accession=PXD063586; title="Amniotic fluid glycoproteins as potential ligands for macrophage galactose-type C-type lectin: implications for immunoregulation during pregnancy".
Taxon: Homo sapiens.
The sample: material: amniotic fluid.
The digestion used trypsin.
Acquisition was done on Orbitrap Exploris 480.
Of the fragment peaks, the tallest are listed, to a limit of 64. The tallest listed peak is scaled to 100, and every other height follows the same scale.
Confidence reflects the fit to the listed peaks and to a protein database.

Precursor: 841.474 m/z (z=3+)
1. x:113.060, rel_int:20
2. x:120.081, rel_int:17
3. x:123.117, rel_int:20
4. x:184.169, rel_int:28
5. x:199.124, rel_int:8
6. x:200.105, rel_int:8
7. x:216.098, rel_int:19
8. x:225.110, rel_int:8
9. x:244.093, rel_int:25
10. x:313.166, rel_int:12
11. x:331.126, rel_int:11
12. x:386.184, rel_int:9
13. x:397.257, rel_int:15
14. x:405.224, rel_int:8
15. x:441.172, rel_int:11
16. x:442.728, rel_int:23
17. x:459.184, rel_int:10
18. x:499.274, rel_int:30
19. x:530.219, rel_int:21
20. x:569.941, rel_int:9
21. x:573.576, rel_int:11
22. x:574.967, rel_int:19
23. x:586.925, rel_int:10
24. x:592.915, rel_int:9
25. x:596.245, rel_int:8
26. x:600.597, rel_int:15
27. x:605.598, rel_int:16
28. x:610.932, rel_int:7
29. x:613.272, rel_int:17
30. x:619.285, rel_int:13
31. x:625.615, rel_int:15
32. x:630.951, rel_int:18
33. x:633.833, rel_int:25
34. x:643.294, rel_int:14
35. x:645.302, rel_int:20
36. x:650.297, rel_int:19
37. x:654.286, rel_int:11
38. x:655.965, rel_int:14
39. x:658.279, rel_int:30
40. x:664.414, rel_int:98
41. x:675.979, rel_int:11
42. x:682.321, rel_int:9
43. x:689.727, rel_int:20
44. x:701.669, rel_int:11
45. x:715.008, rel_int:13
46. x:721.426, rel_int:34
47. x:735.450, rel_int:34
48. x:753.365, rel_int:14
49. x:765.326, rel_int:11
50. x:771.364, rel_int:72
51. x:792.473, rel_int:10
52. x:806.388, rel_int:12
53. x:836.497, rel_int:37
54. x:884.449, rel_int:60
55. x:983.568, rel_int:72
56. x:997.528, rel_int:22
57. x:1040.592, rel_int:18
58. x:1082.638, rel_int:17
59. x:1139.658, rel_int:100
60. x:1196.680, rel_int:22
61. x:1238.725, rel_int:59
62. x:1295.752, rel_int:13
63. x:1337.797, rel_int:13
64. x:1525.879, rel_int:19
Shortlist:
1. (cam)-ADSQAQLLLSTVVGVFTAPGLHLK: moderate
Marked peaks:
1. x:113.060, rel_int:20, annotation:unknown
2. x:120.081, rel_int:17, annotation:Imm-F
3. x:123.117, rel_int:20, annotation:unknown
4. x:184.169, rel_int:28, annotation:unknown
5. x:199.124, rel_int:8, annotation:unknown
6. x:200.105, rel_int:8, annotation:QA internal
7. x:216.098, rel_int:19, annotation:a2
8. x:225.110, rel_int:8, annotation:unknown
9. x:244.093, rel_int:25, annotation:b2
10. x:313.166, rel_int:12, annotation:unknown
11. x:331.126, rel_int:11, annotation:b3
12. x:386.184, rel_int:9, annotation:unknown
13. x:397.257, rel_int:15, annotation:y3
14. x:405.224, rel_int:8, annotation:PGLH internal
15. x:441.172, rel_int:11, annotation:b4-H2O
16. x:442.728, rel_int:23, annotation:unknown
17. x:459.184, rel_int:10, annotation:b4
18. x:499.274, rel_int:30, annotation:unknown
19. x:530.219, rel_int:21, annotation:b5
20. x:569.941, rel_int:9, annotation:unknown
21. x:573.576, rel_int:11, annotation:unknown
22. x:574.967, rel_int:19, annotation:unknown
23. x:586.925, rel_int:10, annotation:unknown
24. x:592.915, rel_int:9, annotation:unknown
25. x:596.245, rel_int:8, annotation:unknown
26. x:600.597, rel_int:15, annotation:unknown
27. x:605.598, rel_int:16, annotation:unknown
28. x:610.932, rel_int:7, annotation:unknown
29. x:613.272, rel_int:17, annotation:unknown
30. x:619.285, rel_int:13, annotation:unknown
31. x:625.615, rel_int:15, annotation:unknown
32. x:630.951, rel_int:18, annotation:unknown
33. x:633.833, rel_int:25, annotation:unknown
34. x:643.294, rel_int:14, annotation:unknown
35. x:645.302, rel_int:20, annotation:unknown
36. x:650.297, rel_int:19, annotation:unknown
37. x:654.286, rel_int:11, annotation:unknown
38. x:655.965, rel_int:14, annotation:unknown
39. x:658.279, rel_int:30, annotation:b6
40. x:664.414, rel_int:98, annotation:y6
41. x:675.979, rel_int:11, annotation:unknown
42. x:682.321, rel_int:9, annotation:unknown
43. x:689.727, rel_int:20, annotation:unknown
44. x:701.669, rel_int:11, annotation:unknown
45. x:715.008, rel_int:13, annotation:unknown
46. x:721.426, rel_int:34, annotation:unknown
47. x:735.450, rel_int:34, annotation:y7
48. x:753.365, rel_int:14, annotation:unknown
49. x:765.326, rel_int:11, annotation:unknown
50. x:771.364, rel_int:72, annotation:b7
51. x:792.473, rel_int:10, annotation:unknown
52. x:806.388, rel_int:12, annotation:unknown
53. x:836.497, rel_int:37, annotation:y8
54. x:884.449, rel_int:60, annotation:b8
55. x:983.568, rel_int:72, annotation:y9
56. x:997.528, rel_int:22, annotation:b9
57. x:1040.592, rel_int:18, annotation:unknown
58. x:1082.638, rel_int:17, annotation:y10
59. x:1139.658, rel_int:100, annotation:y11
60. x:1196.680, rel_int:22, annotation:unknown
61. x:1238.725, rel_int:59, annotation:y12
62. x:1295.752, rel_int:13, annotation:unknown
63. x:1337.797, rel_int:13, annotation:y13
64. x:1525.879, rel_int:19, annotation:y15